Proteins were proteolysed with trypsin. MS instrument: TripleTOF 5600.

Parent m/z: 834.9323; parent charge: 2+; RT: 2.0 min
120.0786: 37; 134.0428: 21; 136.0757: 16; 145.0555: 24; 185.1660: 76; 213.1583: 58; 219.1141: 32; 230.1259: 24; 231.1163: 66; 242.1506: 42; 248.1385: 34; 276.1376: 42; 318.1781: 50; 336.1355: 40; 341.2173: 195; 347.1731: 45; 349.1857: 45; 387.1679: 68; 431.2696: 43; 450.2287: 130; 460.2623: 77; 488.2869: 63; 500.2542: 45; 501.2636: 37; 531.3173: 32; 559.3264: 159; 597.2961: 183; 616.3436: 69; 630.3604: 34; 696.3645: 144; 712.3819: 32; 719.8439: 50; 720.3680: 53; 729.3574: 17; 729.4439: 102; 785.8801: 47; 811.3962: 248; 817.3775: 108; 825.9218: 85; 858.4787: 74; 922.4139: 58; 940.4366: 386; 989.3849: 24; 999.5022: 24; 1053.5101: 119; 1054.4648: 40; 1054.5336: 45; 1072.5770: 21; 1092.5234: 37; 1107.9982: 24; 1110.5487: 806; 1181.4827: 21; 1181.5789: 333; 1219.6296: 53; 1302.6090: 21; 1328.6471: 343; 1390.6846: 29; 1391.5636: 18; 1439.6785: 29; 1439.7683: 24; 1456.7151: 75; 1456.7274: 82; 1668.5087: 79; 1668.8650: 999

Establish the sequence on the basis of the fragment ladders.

The precursor sits at m/z 834.9323 with charge 2+, so the neutral mass is 1667.850 Da.

y ladder, read from the C-terminal end, beginning with water plus a proton (19.018):
y? 349.1857: +330.1679 = a gap, not read here
y? 450.2287: +101.0430 = T
y? 597.2961: +147.0674 = F
y? 696.3645: +99.0684 = V
y? 811.3962: +115.0317 = D
y? 940.4366: +129.0404 = E
y? 1053.5101: +113.0735 = L/I
y? 1110.5487: +57.0386 = G
y? 1181.5789: +71.0302 = A
y? 1328.6471: +147.0682 = F
y? 1456.7151: +128.0680 = Q
Last y ion to MH+: 212.14 = a gap that may be L/I + V (this step gives no order)

From a start of one proton (1.007), the b ions read from the N-terminal end:
b2 213.1583: +212.1510 = a gap that may be L/I + V (this step gives no order)
b3 341.2173: +128.0590 = Q
b4 488.2869: +147.0696 = F
b5 559.3264: +71.0395 = A
b6 616.3436: +57.0172 = G
b7 729.4439: +113.1003 = L/I
b8 858.4787: +129.0348 = E
b10 1072.5770: +214.0983 = a gap that may be D + V (this step gives no order)
b11 1219.6296: +147.0526 = F

Reading, N- to C-terminus: [212.1510]QFAGLEDVFT[330.1679] (unresolved stretches are given as masses). Mass does not tell L from I, so L stands for either.

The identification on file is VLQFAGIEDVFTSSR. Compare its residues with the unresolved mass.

212.1510 Da is VL, whose residues add up to 212.152.
330.1679 Da is SSR, whose residues add up to 330.165.
Total: 1667.852 Da calculated, 1667.850 Da from the precursor.

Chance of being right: 0.99
Fragment assignments: 120.0786 = immonium F | 185.1660 = a2 | 213.1583 = b2 | 219.1141 = internal-FA | 242.1506 = internal-LQ | 341.2173 = b3 | 347.1731 = internal-QFA | 349.1857 = y3 | 450.2287 = y4 | 488.2869 = b4 | 559.3264 = b5 | 597.2961 = y5 | 616.3436 = b6 | 696.3645 = y6 | 719.8439 = y13-H2O^2+ | 729.4439 = b7 | 811.3962 = y7 | 825.9218 = precursor-H2O^2+ | 858.4787 = b8 | 922.4139 = y8-H2O | 940.4366 = y8 | 1053.5101 = y9 | 1072.5770 = b10 | 1092.5234 = y10-H2O | 1110.5487 = y10 | 1181.5789 = y11 | 1219.6296 = b11 | 1328.6471 = y12 | 1390.6846 = b13-NH3 | 1439.6785 = y13-NH3 | 1456.7151 = y13 | 1668.8650 = precursor